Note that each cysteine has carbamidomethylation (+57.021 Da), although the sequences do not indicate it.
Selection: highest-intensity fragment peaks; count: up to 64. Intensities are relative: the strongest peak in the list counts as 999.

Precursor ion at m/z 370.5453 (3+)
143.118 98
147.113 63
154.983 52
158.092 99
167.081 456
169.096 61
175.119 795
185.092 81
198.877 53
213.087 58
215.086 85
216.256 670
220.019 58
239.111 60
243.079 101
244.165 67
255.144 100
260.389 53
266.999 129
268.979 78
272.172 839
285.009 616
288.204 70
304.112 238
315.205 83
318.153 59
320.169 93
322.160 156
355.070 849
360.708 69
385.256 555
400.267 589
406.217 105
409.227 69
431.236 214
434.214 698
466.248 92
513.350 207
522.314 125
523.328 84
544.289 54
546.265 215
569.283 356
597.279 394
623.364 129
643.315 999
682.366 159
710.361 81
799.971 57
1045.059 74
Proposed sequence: RYNYLKPR
Certainty: very strong
Modified residues: none; Theoretical neutral mass: 1108.6142 Da; Intensity explained: 39%; Bond coverage: 6 of 7; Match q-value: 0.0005; Measured neutral mass: 1108.614 Da; Order not shown by the fragments: R1-Y2
Fragment ions: y1+ = 175.119, y2+ = 272.172, y3+ = 400.267, y4+ = 513.350, b2+ = 320.169, b3+ = 434.214, b4+ = 597.279, b5+ = 710.361, y1-NH3+ = 158.092, y2-NH3+ = 255.144, a3+ = 406.217, a4+ = 569.283, a5+ = 682.366

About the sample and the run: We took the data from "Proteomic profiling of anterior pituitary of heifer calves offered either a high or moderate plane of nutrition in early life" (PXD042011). The sample derives from Bos taurus. The sample: material: anterior pituitary; time: 21 weeks of age. Digestion was done with trypsin. Acquisition: HCD on Q Exactive HF.